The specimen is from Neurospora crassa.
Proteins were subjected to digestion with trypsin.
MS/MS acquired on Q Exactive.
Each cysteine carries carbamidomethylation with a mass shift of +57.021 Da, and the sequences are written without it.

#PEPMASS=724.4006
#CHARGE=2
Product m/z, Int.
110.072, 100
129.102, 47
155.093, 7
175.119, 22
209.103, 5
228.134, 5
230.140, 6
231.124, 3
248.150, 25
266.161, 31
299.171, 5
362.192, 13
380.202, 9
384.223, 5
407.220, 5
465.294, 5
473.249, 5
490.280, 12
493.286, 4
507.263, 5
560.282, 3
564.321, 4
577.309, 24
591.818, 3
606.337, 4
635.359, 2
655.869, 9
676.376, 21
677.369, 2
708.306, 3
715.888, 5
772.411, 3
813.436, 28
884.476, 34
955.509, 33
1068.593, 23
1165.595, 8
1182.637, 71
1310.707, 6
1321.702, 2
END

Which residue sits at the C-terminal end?
Residue: arginine (R).

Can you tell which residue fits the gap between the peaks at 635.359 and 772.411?
Gap: 137.052 | Match: histidine (H) | Residue mass: 137.059

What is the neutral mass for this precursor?
1446.787 Da, calculated as (m/z − 1.00728) × 2.

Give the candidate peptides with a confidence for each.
{"HKNLAAHVSPAFR": "near certain"}

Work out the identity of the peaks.
175.119 y1 +R; 490.280 y4 +PAF; 577.309 y5 +S; 676.376 y6 +V; 813.436 y7 +H; 407.220 y7^2+; 884.476 y8 +A; 955.509 y9 +A; 1068.593 y10 +L; 1182.637 y11 +N; 591.818 y11^2+; 655.869 y12^2+ +K; 266.161 b2 +HK; 380.202 b3 +N; 493.286 b4 +L; 564.321 b5 +A; 635.359 b6 +A; 772.411 b7 +H; 473.249 y4-NH3; 560.282 y5-NH3; 1165.595 y11-NH3; 248.150 b2-H2O; 362.192 b3-H2O; 465.294 a4; 715.888 parent-NH3^2+; 209.103 int AH; 228.134 int NL; 299.171 int NLA; 110.072 immonium H

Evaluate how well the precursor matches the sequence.
Theoretical m/z 724.3995; mass error +1.5 ppm.

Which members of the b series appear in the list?
b2, b3, b4, b5, b6 and b7.

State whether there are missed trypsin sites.
Yes, 1; the enzyme did not cut after K2.

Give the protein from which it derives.
40S ribosomal protein S11 (NCU03102, Q7SFZ2), residues 109 to 121.